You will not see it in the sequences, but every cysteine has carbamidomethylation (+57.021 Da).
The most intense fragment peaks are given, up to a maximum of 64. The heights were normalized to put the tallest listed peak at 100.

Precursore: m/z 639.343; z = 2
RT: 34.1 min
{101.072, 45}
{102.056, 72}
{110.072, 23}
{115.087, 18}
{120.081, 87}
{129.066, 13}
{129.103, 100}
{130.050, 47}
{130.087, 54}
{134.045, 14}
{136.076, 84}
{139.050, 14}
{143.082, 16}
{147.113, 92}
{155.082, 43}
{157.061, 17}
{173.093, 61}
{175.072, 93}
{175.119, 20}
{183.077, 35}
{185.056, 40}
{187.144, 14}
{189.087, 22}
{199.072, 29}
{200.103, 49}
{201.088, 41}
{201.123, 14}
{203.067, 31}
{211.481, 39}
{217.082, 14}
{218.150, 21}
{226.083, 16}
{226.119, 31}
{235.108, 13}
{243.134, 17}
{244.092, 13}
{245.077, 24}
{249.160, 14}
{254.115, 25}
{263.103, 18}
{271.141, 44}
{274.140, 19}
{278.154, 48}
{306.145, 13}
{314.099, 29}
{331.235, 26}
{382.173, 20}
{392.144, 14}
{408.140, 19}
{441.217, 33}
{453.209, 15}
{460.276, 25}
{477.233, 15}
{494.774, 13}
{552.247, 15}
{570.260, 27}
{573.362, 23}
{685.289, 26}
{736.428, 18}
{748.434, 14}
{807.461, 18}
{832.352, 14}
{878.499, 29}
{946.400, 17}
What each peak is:
m/z 147.113: y1 +K
m/z 218.150: y2 +A
m/z 331.235: y3 +L
m/z 460.276: y4 +E
m/z 573.362: y5 +I
m/z 736.428: y6 +Y
m/z 807.461: y7 +A
m/z 878.499: y8 +A
m/z 201.088: b2 +EA
m/z 129.103: y1-H2O
m/z 130.087: y1-NH3
m/z 201.123: y2-NH3
m/z 494.774: y9-H2O^2+
m/z 183.077: b2-H2O
m/z 254.115: b3-H2O
m/z 382.173: b4-H2O
m/z 453.209: b5-H2O
m/z 102.056: a1
m/z 173.093: a2
m/z 271.141: int(AAQ)
m/z 306.145: int(AAY)
m/z 477.233: int(AYIE)
m/z 101.072: immonium Q
m/z 136.076: immonium Y
Sequence: EAAQAAYIELAK
Confidence in the match: 0.99
PTMs: none
Chemical formula: C57H92N14O19
Share of listed intensity explained: 46%
Bond coverage: 9 of 11
Protein: ACB domain-containing protein (BOX15_Mlig011452g1, A0A267GI81)
Position in protein: 65-76
Taxon: Macrostomum lignano

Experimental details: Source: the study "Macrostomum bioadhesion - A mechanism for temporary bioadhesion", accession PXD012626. The sample originates from Macrostomum lignano. Protease for the digest: trypsin. MS instrument: Q Exactive | fragmentation: HCD.